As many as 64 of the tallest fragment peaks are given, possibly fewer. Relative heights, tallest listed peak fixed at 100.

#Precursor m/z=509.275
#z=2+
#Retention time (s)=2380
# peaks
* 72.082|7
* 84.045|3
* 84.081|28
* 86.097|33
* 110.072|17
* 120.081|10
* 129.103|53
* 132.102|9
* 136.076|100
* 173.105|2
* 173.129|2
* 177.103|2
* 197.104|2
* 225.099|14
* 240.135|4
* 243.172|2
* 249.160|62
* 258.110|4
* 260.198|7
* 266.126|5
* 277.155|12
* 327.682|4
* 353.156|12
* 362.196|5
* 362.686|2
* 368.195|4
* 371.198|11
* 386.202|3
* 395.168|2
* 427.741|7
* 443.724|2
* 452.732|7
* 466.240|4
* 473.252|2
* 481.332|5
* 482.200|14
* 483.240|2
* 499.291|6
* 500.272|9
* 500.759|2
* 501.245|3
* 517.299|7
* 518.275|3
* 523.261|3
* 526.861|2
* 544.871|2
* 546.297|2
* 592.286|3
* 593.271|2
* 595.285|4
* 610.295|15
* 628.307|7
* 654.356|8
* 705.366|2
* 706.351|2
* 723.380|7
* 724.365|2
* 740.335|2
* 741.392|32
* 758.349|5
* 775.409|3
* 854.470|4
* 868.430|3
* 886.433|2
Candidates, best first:
* YLSHQEKL (almost certain, 99%)
Modified residues: none
Elemental formula: C46H72N12O14
Matched intensity: 77%
Cleavages seen: 6 of 7
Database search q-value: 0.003
From protein: Nesprin-2 (SYNE2, Q8WXH0)
Position in protein: 2133-2140
Neutral mass: 1016.535 Da
Order not fixed by the main ion series: Q5-E6
Ion assignments:
136.076	imm Y
249.160	a2
86.097	imm L/I
741.392	y6
84.081	imm K-NH3
110.072	imm H
225.099	SH internal
482.200	SHQE internal
353.156	SHQ internal
277.155	b2
371.198	y6²⁺
132.102	y1
500.272	precursor-H2O²⁺
654.356	y5
517.299	y4
723.380	y6-H2O
427.741	y7²⁺
260.198	y2
499.291	y4-H2O
758.349	b6
362.196	y6-H2O²⁺
266.126	HQ internal
327.682	y5²⁺
368.195	QEK-H2O internal
854.470	y7
258.110	QE internal
466.240	LSHQ internal
386.202	QEK internal
523.261	HQEK internal
84.045	imm E-H2O
868.430	b7-H2O
501.245	b4
443.724	b7²⁺
395.168	HQE internal
362.686	y6-NH3²⁺
500.759	precursor-NH3²⁺
243.172	y2-NH3
197.104	SH-CO internal
473.252	a4
483.240	b4-H2O
740.335	b6-H2O
724.365	y6-NH3
886.433	b7

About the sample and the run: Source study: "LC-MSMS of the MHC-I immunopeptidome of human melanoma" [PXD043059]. Derived from Homo sapiens. The sample: extract: MHC class I immunoprecipitated peptides. No protease step here; the peptides were measured undigested. Measured on orbitrap.